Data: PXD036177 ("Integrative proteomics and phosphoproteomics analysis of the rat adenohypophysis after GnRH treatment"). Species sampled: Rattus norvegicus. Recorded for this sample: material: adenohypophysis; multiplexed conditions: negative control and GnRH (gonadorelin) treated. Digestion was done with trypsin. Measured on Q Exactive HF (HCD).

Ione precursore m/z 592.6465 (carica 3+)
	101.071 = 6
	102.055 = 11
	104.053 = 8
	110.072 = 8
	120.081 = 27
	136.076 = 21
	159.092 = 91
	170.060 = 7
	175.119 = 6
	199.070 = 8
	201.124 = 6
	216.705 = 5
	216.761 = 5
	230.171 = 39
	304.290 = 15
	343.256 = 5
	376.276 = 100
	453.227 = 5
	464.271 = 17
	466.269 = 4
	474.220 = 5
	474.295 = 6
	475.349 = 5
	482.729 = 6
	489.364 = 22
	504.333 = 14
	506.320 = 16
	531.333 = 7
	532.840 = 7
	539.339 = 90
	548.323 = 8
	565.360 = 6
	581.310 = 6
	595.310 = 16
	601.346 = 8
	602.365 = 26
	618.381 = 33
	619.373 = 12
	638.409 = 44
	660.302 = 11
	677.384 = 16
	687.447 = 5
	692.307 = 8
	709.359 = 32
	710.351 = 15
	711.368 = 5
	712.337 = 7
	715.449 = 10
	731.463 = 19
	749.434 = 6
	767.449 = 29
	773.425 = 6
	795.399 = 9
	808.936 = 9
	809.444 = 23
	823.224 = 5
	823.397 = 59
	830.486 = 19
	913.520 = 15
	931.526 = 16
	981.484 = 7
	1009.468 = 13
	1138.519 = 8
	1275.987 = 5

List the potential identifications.
[TMT6plex]-SFMNNWEVYK[TMT6plex]
P(correct): 99%

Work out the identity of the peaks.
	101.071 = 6 n/a
	102.055 = 11 imm E
	104.053 = 8 imm M
	110.072 = 8 n/a
	120.081 = 27 imm F
	136.076 = 21 imm Y
	159.092 = 91 imm W
	170.060 = 7 n/a
	175.119 = 6 n/a
	199.070 = 8 n/a
	201.124 = 6 n/a
	216.705 = 5 n/a
	216.761 = 5 n/a
	230.171 = 39 cleaved tag
	304.290 = 15 n/a
	343.256 = 5 n/a
	376.276 = 100 y_1+
	453.227 = 5 n/a
	464.271 = 17 b_2+
	466.269 = 4 n/a
	474.220 = 5 n/a
	474.295 = 6 n/a
	475.349 = 5 n/a
	482.729 = 6 n/a
	489.364 = 22 n/a
	504.333 = 14 n/a
	506.320 = 16 n/a
	531.333 = 7 n/a
	532.840 = 7 n/a
	539.339 = 90 y_2+
	548.323 = 8 n/a
	565.360 = 6 n/a
	581.310 = 6 n/a
	595.310 = 16 b_3+
	601.346 = 8 n/a
	602.365 = 26 n/a
	618.381 = 33 n/a
	619.373 = 12 n/a
	638.409 = 44 y_3+
	660.302 = 11 n/a
	677.384 = 16 n/a
	687.447 = 5 n/a
	692.307 = 8 n/a
	709.359 = 32 b_4+
	710.351 = 15 n/a
	711.368 = 5 n/a
	712.337 = 7 n/a
	715.449 = 10 n/a
	731.463 = 19 n/a
	749.434 = 6 y_4-H2O+
	767.449 = 29 y_4+
	773.425 = 6 n/a
	795.399 = 9 a_5+
	808.936 = 9 n/a
	809.444 = 23 n/a
	823.224 = 5 n/a
	823.397 = 59 b_5+
	830.486 = 19 n/a
	913.520 = 15 n/a
	931.526 = 16 n/a
	981.484 = 7 a_6+
	1009.468 = 13 b_6+
	1138.519 = 8 b_7+
	1275.987 = 5 n/a

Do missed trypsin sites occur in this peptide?
No missed cleavages.

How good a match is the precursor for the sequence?
The error is +3.3 ppm, given a calculated m/z of 592.6446.